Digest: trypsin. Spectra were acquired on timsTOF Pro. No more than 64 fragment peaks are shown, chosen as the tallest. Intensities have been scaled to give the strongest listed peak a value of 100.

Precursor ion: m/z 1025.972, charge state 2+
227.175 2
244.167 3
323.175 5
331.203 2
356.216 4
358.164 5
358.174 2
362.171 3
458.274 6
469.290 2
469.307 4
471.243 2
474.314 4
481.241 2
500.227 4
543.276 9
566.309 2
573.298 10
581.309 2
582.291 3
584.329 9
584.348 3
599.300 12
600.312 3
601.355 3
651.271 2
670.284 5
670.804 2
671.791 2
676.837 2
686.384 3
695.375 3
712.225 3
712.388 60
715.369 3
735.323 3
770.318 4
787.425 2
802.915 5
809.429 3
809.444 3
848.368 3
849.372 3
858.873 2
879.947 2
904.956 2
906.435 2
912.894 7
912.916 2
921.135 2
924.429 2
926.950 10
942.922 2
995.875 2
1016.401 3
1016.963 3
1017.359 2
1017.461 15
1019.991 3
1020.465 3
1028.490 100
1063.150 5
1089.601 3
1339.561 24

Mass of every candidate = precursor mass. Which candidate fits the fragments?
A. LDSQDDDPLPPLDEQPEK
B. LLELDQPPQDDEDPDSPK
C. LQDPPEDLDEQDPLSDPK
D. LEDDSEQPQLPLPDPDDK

Candidate B. The b and y ions that match come to 0 for A, 13 for B, 2 for C and 1 for D.

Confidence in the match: 99%
Interpreted peaks: 227.175 b2 | 244.167 y2 | 331.203 y3 | 356.216 b3 | 358.164 internal ELD | 469.307 b4 | 471.243 internal LELD | 543.276 y5 | 566.309 b5-H2O | 584.329 b5 | 670.284 y12(2+) | 712.388 b6 | 770.318 y7-NH3 | 809.444 b7 | 848.368 y15(2+) | 912.894 y16(2+) | 1016.963 p-H2O(2+) | 1017.461 p-NH3(2+) | 1339.561 y12